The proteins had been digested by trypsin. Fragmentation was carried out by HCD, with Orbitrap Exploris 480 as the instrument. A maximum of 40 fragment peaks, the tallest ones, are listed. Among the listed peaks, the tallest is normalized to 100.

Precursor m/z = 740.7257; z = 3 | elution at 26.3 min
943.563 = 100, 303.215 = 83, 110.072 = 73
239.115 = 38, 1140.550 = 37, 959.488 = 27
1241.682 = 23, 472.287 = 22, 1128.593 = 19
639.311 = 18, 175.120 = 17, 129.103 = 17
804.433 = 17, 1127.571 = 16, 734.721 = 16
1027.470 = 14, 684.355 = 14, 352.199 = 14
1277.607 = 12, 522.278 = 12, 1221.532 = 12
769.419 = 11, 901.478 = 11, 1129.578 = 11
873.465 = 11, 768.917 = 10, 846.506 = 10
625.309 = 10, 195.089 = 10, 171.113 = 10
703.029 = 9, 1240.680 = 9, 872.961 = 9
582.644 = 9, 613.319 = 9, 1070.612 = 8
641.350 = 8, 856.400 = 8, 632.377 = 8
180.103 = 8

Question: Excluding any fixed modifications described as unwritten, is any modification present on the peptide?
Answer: No, none.

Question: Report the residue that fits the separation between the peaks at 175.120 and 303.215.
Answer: The interval measures 128.095 and matches lysine (K), residue mass 128.095.

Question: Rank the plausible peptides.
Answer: IGTFGHAGDGNLHPTILTDKR
P(correct): 99%

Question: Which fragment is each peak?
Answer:
m/z 110.072: imm H
m/z 171.113: b2
m/z 175.120: y1
m/z 195.089: int GH
m/z 303.215: y2
m/z 472.287: y8++
m/z 613.319: b6
m/z 632.377: y5
m/z 639.311: b13++
m/z 641.350: int PTILTD
m/z 684.355: b7
m/z 703.029: y20+++
m/z 734.721: prec-H2O+++
m/z 768.917: y14++
m/z 769.419: y14++ isotope
m/z 804.433: y15++
m/z 846.506: y7
m/z 856.400: b9
m/z 872.961: y16++
m/z 873.465: y16++ isotope
m/z 901.478: y17++
m/z 943.563: y8
m/z 959.488: b19++
m/z 1027.470: b11
m/z 1140.550: b12
m/z 1277.607: b13